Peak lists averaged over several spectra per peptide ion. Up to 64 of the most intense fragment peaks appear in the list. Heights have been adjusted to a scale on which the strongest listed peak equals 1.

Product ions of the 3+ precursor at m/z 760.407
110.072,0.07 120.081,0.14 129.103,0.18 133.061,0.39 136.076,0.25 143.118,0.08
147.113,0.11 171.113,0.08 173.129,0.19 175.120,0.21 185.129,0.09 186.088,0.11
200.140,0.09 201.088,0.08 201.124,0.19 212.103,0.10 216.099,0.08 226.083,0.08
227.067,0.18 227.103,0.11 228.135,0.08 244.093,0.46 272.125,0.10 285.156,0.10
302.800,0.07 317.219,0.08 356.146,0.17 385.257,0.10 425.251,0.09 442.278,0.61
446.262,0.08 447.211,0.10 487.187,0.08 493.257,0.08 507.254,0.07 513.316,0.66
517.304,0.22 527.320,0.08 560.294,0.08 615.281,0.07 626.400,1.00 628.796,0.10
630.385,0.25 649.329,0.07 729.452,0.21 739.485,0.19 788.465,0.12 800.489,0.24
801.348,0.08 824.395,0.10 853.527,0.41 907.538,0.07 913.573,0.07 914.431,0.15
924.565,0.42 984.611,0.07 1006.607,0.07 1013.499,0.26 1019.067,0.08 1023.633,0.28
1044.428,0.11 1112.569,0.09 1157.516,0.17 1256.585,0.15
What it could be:
1. DQPEEMKADLVVANILAGPLR - almost certain, 99%
Modified residues: none; Formula: C99H167N27O32S; Monoisotopic mass: 2278.1991 Da; Share of listed intensity explained: 59%; Bonds covered: 12 of 20
Assigned peaks: 143.118 is int(VA-CO); 171.113 is int(VA); 175.120 is y1; 185.129 is int(LA); 186.088 is int(AN); 200.140 is int(KA); 216.099 is a2; 226.083 is b2-H2O; 227.067 is b2-NH3; 227.103 is int(PE); 228.135 is int(NI); 244.093 is b2; 285.156 is int(VAN); 356.146 is int(PEE); 385.257 is y3; 425.251 is y4-NH3; 442.278 is y4; 487.187 is int(PEEM); 513.316 is y5; 615.281 is int(PEEMK); 626.400 is y6; 628.796 is b11^2; 739.485 is y7; 853.527 is y8; 907.538 is y9-NH3; 924.565 is y9; 1006.607 is y10-NH3; 1023.633 is y10; 1044.428 is b9; 1157.516 is b10; 1256.585 is b11

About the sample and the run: The sample comes from Escherichia coli. Tandem mass spectra were obtained by HCD.